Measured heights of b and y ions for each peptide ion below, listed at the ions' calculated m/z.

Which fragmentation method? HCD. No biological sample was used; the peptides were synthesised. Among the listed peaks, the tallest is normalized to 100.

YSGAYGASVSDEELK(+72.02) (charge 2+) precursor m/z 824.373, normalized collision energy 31
	moz 251.1026 abundance 36 id b2
	moz 308.1241 abundance 31 id b3
	moz 379.1612 abundance 74 id b4
	moz 461.2606 abundance 13 id y3
	moz 542.2245 abundance 4 id b5
	moz 590.3032 abundance 24 id y4
	moz 599.2460 abundance 4 id b6
	moz 705.3301 abundance 33 id y5
	moz 742.8412 abundance 4 id y14^2
	moz 757.3151 abundance 4 id b8
	moz 792.3622 abundance 51 id y6
	moz 891.4305 abundance 22 id y7
	moz 943.4156 abundance 6 id b10
	moz 978.4626 abundance 42 id y8
	moz 1049.4998 abundance 19 id y9
	moz 1058.4425 abundance 25 id b11
	moz 1106.5211 abundance 100 id y10
	moz 1269.5845 abundance 58 id y11
	moz 1397.6431 abundance 6 id y13

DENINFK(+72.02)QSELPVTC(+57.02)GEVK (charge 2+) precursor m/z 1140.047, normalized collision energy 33
	moz 147.1128 abundance 23 id y1
	moz 245.0768 abundance 55 id b2
	moz 246.1812 abundance 32 id y2
	moz 359.1198 abundance 100 id b3
	moz 432.2453 abundance 32 id y4
	moz 472.2038 abundance 29 id b4
	moz 733.3151 abundance 28 id b6

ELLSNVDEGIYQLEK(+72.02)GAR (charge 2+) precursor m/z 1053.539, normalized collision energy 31
	moz 175.1190 abundance 24 id y1
	moz 243.1339 abundance 54 id b2
	moz 246.1561 abundance 2 id y2
	moz 303.1775 abundance 40 id y3
	moz 356.2180 abundance 12 id b3
	moz 503.2936 abundance 14 id y4
	moz 632.3362 abundance 32 id y5
	moz 656.3614 abundance 26 id b6
	moz 745.4203 abundance 21 id y6
	moz 832.4179 abundance 11 id y14^2
	moz 873.4789 abundance 34 id y7
	moz 1036.5422 abundance 100 id y8
	moz 1070.5364 abundance 13 id b10
	moz 1206.6477 abundance 32 id y10
	moz 1335.6903 abundance 20 id y11
	moz 1450.7173 abundance 79 id y12
	moz 1750.8606 abundance 8 id y15

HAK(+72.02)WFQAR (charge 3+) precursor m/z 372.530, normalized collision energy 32
	moz 175.1190 abundance 31 id y1
	moz 187.6110 abundance 1 id y3^2
	moz 205.1133 abundance 8 id b3^2
	moz 209.1033 abundance 23 id b2
	moz 246.1561 abundance 38 id y2
	moz 261.1452 abundance 6 id y4^2
	moz 298.1530 abundance 13 id b4^2
	moz 374.2146 abundance 100 id y3
	moz 409.2194 abundance 30 id b3
	moz 435.7165 abundance 1 id b6^2
	moz 471.2350 abundance 1 id b7^2
	moz 521.2831 abundance 33 id y4
	moz 595.2987 abundance 30 id b4
	moz 707.3624 abundance 2 id y5
	moz 742.3671 abundance 4 id b5
	moz 870.4257 abundance 1 id b6